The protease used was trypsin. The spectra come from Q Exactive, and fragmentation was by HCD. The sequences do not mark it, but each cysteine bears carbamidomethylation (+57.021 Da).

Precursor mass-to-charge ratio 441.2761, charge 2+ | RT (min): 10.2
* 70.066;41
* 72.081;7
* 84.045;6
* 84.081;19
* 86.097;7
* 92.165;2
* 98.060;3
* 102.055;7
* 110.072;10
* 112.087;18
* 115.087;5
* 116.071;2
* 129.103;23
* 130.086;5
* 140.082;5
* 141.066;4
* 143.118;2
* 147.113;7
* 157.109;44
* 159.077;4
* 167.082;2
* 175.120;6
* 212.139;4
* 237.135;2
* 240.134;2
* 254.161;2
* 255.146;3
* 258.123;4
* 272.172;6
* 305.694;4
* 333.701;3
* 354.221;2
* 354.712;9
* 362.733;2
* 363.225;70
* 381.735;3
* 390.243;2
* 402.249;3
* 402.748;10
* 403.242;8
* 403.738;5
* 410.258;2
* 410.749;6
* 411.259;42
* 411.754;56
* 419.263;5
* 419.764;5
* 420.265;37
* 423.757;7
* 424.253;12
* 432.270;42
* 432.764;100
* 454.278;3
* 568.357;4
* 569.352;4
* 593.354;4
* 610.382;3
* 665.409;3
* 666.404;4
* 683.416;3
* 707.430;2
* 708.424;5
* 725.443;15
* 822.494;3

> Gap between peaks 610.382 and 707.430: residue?
The step is 97.048; proline (P) has residue mass 97.053 and matches it.

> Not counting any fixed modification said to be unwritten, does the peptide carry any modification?
No modifications to list.

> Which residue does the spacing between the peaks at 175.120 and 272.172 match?
The gap equals 97.052 and corresponds to proline (P), which has a residue mass of 97.053.

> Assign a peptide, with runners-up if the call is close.
RPTVRPR
Estimated probability: 0.95
Alternatives: n/a

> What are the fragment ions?
70.066 -> P immonium, 72.081 -> V immonium, 112.087 -> R-NH3 immonium, 157.109 -> y1-H2O, 175.120 -> y1, 237.135 -> b2-NH3, 254.161 -> b2, 255.146 -> y2-NH3, 272.172 -> y2, 305.694 -> b5++, 354.221 -> b6++, 354.712 -> y6-NH3++, 363.225 -> y6++, 432.270 -> parent-H2O++, 432.764 -> parent-NH3++, 454.278 -> b4, 593.354 -> b5-NH3, 610.382 -> b5, 707.430 -> b6, 725.443 -> y6

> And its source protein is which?
NADH dehydrogenase [ubiquinone] iron-sulfur protein 3, mitochondrial (Ndufs3, Q9DCT2), residues 43 to 49.

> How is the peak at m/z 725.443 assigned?
It is y6 at m/z 725.443: the last 6 residues (PTVRPR), charge 1+.

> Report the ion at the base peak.
The peak at m/z 432.764 is the ion parent-NH3++, which here means the whole peptide after loss of ammonia.

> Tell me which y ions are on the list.
y1, y2 and y6.